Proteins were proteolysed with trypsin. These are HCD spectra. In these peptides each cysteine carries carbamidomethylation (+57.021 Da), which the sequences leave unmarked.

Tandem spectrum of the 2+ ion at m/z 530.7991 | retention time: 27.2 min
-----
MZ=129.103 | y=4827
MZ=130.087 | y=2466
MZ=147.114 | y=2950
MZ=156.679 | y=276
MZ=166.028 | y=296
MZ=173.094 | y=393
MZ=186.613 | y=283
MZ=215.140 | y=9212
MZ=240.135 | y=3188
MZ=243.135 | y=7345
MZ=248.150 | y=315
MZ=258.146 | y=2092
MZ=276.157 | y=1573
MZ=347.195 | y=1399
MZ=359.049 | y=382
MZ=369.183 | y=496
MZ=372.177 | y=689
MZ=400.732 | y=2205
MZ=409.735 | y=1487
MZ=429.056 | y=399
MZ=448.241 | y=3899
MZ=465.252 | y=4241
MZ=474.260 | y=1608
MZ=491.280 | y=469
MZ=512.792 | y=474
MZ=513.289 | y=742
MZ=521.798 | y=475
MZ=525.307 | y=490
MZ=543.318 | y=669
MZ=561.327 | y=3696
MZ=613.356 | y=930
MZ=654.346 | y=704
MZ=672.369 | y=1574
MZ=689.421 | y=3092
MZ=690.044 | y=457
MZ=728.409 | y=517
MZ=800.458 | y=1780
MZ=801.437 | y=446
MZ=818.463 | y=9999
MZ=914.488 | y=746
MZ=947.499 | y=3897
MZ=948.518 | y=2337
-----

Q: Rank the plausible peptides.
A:
1. LEEKLTAEK 99%

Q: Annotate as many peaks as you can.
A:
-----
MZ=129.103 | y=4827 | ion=y1-H2O
MZ=130.087 | y=2466 | ion=y1-NH3
MZ=147.114 | y=2950 | ion=y1
MZ=156.679 | y=276 | ion=n/a
MZ=166.028 | y=296 | ion=n/a
MZ=173.094 | y=393 | ion=internal TA
MZ=186.613 | y=283 | ion=n/a
MZ=215.140 | y=9212 | ion=a2
MZ=240.135 | y=3188 | ion=n/a
MZ=243.135 | y=7345 | ion=b2
MZ=248.150 | y=315 | ion=n/a
MZ=258.146 | y=2092 | ion=y2-H2O
MZ=276.157 | y=1573 | ion=y2
MZ=347.195 | y=1399 | ion=y3
MZ=359.049 | y=382 | ion=n/a
MZ=369.183 | y=496 | ion=n/a
MZ=372.177 | y=689 | ion=b3
MZ=400.732 | y=2205 | ion=y7-H2O^2
MZ=409.735 | y=1487 | ion=y7^2
MZ=429.056 | y=399 | ion=n/a
MZ=448.241 | y=3899 | ion=y4
MZ=465.252 | y=4241 | ion=y8-H2O^2
MZ=474.260 | y=1608 | ion=y8^2
MZ=491.280 | y=469 | ion=n/a
MZ=512.792 | y=474 | ion=n/a
MZ=513.289 | y=742 | ion=n/a
MZ=521.798 | y=475 | ion=precursor-H2O^2
MZ=525.307 | y=490 | ion=n/a
MZ=543.318 | y=669 | ion=y5-H2O
MZ=561.327 | y=3696 | ion=y5
MZ=613.356 | y=930 | ion=b5
MZ=654.346 | y=704 | ion=n/a
MZ=672.369 | y=1574 | ion=n/a
MZ=689.421 | y=3092 | ion=y6
MZ=690.044 | y=457 | ion=n/a
MZ=728.409 | y=517 | ion=n/a
MZ=800.458 | y=1780 | ion=y7-H2O
MZ=801.437 | y=446 | ion=y7-NH3
MZ=818.463 | y=9999 | ion=y7
MZ=914.488 | y=746 | ion=b8
MZ=947.499 | y=3897 | ion=y8
MZ=948.518 | y=2337 | ion=n/a
-----

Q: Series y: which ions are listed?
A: y1, y2, y3, y4, y5, y6, y7 and y8.

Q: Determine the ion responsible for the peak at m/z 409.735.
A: The peak at m/z 409.735 is assigned to y7^2, which represents the last 7 residues (EKLTAEK), charge 2+.

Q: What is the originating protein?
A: Serpin B3 (SERPINB3, P29508), residues 257 to 265 (other genes whose proteins hold it: 1).

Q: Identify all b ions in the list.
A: b2, b3, b5 and b8.